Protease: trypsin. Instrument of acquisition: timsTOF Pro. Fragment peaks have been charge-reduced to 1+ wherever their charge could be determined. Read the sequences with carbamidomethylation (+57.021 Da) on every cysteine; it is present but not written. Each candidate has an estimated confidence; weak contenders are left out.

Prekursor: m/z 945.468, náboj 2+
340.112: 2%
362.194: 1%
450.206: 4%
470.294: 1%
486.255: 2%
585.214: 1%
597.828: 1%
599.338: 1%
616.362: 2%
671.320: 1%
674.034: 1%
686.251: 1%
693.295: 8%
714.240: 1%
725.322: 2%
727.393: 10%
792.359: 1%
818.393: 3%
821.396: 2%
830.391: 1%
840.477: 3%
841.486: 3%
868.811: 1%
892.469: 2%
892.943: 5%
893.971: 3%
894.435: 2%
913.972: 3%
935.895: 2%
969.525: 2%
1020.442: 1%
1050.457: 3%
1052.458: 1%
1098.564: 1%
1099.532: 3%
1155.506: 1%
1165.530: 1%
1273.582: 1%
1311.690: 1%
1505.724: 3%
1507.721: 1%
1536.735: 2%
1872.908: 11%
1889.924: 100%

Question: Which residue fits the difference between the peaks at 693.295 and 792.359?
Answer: The interval measures 99.064 and matches valine (V), residue mass 99.068.

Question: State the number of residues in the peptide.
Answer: Residues: 15.

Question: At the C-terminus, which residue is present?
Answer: Residue: arginine (R).

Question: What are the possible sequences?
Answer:
1. AALEK(hib)QIEEVNEQM(ox)R - 90%

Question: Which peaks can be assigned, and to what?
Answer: 450.206 -> y3; 693.295 -> y5; 792.359 -> y6; 1050.457 -> y8; 1505.724 -> y11; 599.338 -> b5; 727.393 -> b6; 840.477 -> b7; 969.525 -> b8; 1098.564 -> b9; 1311.690 -> b11; 1099.532 -> y9-CH4SO; 1273.582 -> y10-H2O; 1889.924 -> precursor; 841.486 -> b7 13C